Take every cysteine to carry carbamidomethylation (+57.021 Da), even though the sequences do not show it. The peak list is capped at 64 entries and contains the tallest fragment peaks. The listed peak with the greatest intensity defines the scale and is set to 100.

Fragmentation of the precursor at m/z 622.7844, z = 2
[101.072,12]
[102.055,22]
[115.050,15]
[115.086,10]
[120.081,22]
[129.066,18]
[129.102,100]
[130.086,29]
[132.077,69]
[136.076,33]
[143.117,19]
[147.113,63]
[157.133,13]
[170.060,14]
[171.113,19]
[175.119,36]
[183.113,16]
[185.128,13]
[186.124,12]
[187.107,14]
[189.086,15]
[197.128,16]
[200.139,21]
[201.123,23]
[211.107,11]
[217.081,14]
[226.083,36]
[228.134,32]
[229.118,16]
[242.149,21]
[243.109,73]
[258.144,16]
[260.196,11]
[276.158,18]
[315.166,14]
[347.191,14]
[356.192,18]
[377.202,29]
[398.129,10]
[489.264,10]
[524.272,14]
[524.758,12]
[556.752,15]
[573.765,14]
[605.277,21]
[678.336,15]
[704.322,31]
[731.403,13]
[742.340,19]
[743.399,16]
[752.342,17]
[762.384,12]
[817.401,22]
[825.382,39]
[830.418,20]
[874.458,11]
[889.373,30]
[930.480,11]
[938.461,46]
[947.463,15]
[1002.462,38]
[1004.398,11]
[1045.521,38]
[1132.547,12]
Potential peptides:
  NQLM(ox)M(ox)AFTEK (high)
Modifications: oxidation on M4 and oxidation on M5
Error: -2.8 ppm
Explained intensity: 44%
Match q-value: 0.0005
Neutral mass: 1243.554 Da
Order taken from the database: N1-Q2, M5-A6
Marked peaks:
[101.072,12] [imm(Q)]
[102.055,22] [imm(E)]
[115.050,15] [?]
[115.086,10] [?]
[120.081,22] [imm(F)]
[129.066,18] [?]
[129.102,100] [y1-H2O]
[130.086,29] [y1-NH3]
[132.077,69] [?]
[136.076,33] [?]
[143.117,19] [?]
[147.113,63] [y1]
[157.133,13] [?]
[170.060,14] [?]
[171.113,19] [?]
[175.119,36] [?]
[183.113,16] [?]
[185.128,13] [?]
[186.124,12] [?]
[187.107,14] [?]
[189.086,15] [?]
[197.128,16] [?]
[200.139,21] [?]
[201.123,23] [?]
[211.107,11] [?]
[217.081,14] [?]
[226.083,36] [b2-NH3]
[228.134,32] [?]
[229.118,16] [?]
[242.149,21] [?]
[243.109,73] [b2]
[258.144,16] [y2-H2O]
[260.196,11] [?]
[276.158,18] [y2]
[315.166,14] [?]
[347.191,14] [?]
[356.192,18] [b3]
[377.202,29] [y3]
[398.129,10] [?]
[489.264,10] [?]
[524.272,14] [y4]
[524.758,12] [?]
[556.752,15] [y9-H2O²⁺]
[573.765,14] [?]
[605.277,21] [?]
[678.336,15] [?]
[704.322,31] [?]
[731.403,13] [?]
[742.340,19] [y6]
[743.399,16] [?]
[752.342,17] [?]
[762.384,12] [?]
[817.401,22] [?]
[825.382,39] [y7-CH4SO]
[830.418,20] [?]
[874.458,11] [?]
[889.373,30] [y7]
[930.480,11] [?]
[938.461,46] [y8-CH4SO]
[947.463,15] [?]
[1002.462,38] [y8]
[1004.398,11] [?]
[1045.521,38] [?]
[1132.547,12] [?]

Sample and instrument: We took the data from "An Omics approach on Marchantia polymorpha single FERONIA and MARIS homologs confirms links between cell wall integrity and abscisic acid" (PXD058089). The specimen is from Marchantia polymorpha. The sample: run type: fraction series; material: thallus with rhizoids; pooled conditions: Tak-1, Tak-2, Mpfer-1, Mpmri-1; extract: strong cation exchange fractionation; fraction: SCX fraction 5. Peptides were produced with trypsin as the protease. Measured on Q Exactive Plus (HCD).